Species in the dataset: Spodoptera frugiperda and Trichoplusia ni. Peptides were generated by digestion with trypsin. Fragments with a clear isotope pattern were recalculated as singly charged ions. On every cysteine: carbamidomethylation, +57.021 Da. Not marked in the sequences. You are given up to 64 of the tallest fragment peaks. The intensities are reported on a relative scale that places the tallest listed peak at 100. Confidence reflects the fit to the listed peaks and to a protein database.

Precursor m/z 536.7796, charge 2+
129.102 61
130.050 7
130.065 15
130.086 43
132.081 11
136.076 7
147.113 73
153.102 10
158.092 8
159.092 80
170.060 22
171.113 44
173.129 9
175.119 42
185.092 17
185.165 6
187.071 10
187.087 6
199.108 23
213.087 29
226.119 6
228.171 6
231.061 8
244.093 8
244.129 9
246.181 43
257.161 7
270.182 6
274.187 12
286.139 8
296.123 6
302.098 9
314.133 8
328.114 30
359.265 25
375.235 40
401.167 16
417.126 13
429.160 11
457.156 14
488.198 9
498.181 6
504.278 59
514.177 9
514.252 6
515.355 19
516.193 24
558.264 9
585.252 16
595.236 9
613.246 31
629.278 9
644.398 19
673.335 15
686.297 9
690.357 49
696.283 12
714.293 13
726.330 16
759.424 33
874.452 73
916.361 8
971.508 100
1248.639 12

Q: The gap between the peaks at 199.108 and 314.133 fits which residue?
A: The spacing of 115.025 matches aspartate (D), whose residue mass is 115.027.

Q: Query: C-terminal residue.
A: Lysine, i.e. K.

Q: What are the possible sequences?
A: TPDDEGVIVK
Probability correct: 99%
Not ruled out: -

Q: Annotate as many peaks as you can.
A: y1-H2O 129.102, y1-NH3 130.086, y1 147.113, a2 171.113, internal PD-CO 185.092, internal EG 187.071, b2 199.108, internal PD 213.087, y2-H2O 228.171, internal DD 231.061, y2 246.181, internal GVI 270.182, a3 286.139, b3-H2O 296.123, internal DEG 302.098, b3 314.133, internal PDD 328.114, y3 359.265, a4 401.167, internal DDEG 417.126, b4 429.160, internal PDDE 457.156, internal PDDEG 514.177, y5 515.355, internal PDDEGV 613.246, y6 644.398, a7 686.297, b7-H2O 696.283, b7 714.293, y7 759.424, y8 874.452, y9 971.508

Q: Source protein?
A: Uncharacterized protein LOC118264006 isoform X1 (LOC118264006, A0A9R0E897, Spodoptera frugiperda), residues 352 to 361; number of other genes with the same peptide: 1.

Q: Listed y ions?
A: y1, y2, y3, y5, y6, y7, y8 and y9.

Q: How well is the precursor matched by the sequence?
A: The error is -0.1 ppm relative to the theoretical m/z of 536.7797.